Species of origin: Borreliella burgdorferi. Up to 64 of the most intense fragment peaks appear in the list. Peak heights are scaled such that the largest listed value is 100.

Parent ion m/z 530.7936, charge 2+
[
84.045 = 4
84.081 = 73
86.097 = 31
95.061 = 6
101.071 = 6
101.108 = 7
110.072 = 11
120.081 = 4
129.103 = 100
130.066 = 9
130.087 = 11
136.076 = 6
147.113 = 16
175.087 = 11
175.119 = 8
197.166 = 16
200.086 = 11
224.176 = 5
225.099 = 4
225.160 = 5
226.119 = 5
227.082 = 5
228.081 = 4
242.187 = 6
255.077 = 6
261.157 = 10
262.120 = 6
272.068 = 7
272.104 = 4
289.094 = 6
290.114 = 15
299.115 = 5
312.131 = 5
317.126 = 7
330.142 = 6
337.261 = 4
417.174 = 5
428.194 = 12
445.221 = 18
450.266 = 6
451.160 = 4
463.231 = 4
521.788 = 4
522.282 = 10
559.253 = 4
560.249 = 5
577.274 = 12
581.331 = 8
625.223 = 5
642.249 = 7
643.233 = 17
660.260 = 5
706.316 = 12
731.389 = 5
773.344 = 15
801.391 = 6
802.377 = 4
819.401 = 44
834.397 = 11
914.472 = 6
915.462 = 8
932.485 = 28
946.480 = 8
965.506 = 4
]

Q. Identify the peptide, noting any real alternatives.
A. KLLENW(+15.99)NK
Match probability: 0.99

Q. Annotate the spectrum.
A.
y1	147.113
y2	261.157
y3	463.231
y4	577.274
y5	706.316
y6	819.401
y7	932.485
b2	242.187
b7	914.472
y1-H2O	129.103
y1-NH3	130.087
y3-H2O	445.221
y4-NH3	560.249
y6-H2O	801.391
y6-NH3	802.377
y7-NH3	915.462
b2-H2O	224.176
b2-NH3	225.160
b3-H2O	337.261
b5-NH3	581.331
a1	101.108
precursor-H2O 2+	521.788
precursor-NH3 2+	522.282
int(LENW(+15.99))	559.253
immonium E-H2O	84.045
immonium K-NH3	84.081
immonium L/I	86.097

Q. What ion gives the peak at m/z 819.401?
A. The peak at m/z 819.401 is assigned to y6, which represents the last 6 residues (LENWNK), charge 1+.